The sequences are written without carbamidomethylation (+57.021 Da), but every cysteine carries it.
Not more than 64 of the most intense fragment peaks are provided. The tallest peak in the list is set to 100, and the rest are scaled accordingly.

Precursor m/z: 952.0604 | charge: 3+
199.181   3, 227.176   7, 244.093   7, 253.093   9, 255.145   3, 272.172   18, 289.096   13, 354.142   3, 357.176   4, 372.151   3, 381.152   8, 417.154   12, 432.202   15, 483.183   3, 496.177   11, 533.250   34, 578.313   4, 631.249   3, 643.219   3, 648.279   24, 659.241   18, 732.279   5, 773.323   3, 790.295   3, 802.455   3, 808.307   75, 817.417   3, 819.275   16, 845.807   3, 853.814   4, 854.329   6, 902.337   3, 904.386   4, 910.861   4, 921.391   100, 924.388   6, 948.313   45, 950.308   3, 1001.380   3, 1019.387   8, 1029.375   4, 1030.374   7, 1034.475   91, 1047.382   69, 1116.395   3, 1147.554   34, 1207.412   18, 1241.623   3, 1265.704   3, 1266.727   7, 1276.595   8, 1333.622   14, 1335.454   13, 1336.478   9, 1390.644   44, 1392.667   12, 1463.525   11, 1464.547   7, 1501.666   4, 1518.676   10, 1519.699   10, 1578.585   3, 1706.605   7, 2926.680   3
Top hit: DHQDYCEVCQQGGEIILCDTCPR selected as M+1, probability 90%
Modified residues: only the fixed ones
Elemental formula: C114H177N35O43S4
Calculated mass: 2852.1622 Da
Share of listed intensity explained: 84%
Cleavages seen: 19 of 22
Measured neutral mass: 2853.159 Da (M+1 peak)
Order taken from the database: D1-H2, P22-R23
Peak annotations:
199.181   3 int(II-CO), 227.176   7 int(II), 244.093   7 int(QD), 253.093   9 b2+, 255.145   3 y2-NH3+, 272.172   18 y2+, 289.096   13 int(CQ), 354.142   3 ?, 357.176   4 int(GGEI), 372.151   3 int(QGGE), 381.152   8 b3+, 417.154   12 int(CQQ), 432.202   15 y3+, 483.183   3 ?, 496.177   11 b4+, 533.250   34 y4+, 578.313   4 ?, 631.249   3 y5-NH3+, 643.219   3 ?, 648.279   24 y5+, 659.241   18 b5+, 732.279   5 ?, 773.323   3 ?, 790.295   3 y6-H2O+, 802.455   3 ?, 808.307   75 y6+, 817.417   3 ?, 819.275   16 b6+, 845.807   3 ?, 853.814   4 b14++, 854.329   6 ?, 902.337   3 ?, 904.386   4 ?, 910.861   4 ?, 921.391   100 y7+, 924.388   6 ?, 948.313   45 b7+, 950.308   3 ?, 1001.380   3 ?, 1019.387   8 a8+, 1029.375   4 b8-H2O+, 1030.374   7 b8-H2O+ M+1, 1034.475   91 y8+, 1047.382   69 b8+, 1116.395   3 ?, 1147.554   34 y9+, 1207.412   18 b9+, 1241.623   3 ?, 1265.704   3 ?, 1266.727   7 ?, 1276.595   8 y10+, 1333.622   14 y11+, 1335.454   13 ?, 1336.478   9 ?, 1390.644   44 y12+, 1392.667   12 ?, 1463.525   11 b11+, 1464.547   7 ?, 1501.666   4 y13-NH3+, 1518.676   10 ?, 1519.699   10 ?, 1578.585   3 ?, 1706.605   7 b14+, 2926.680   3 ?

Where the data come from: Organism(s): Homo sapiens. Experimental condition: strain: U2OS; treatment: hydroxyurea; time: 24 h; extract: His10-SUMO-2 conjugate purification (denaturing). Fragmented by HCD.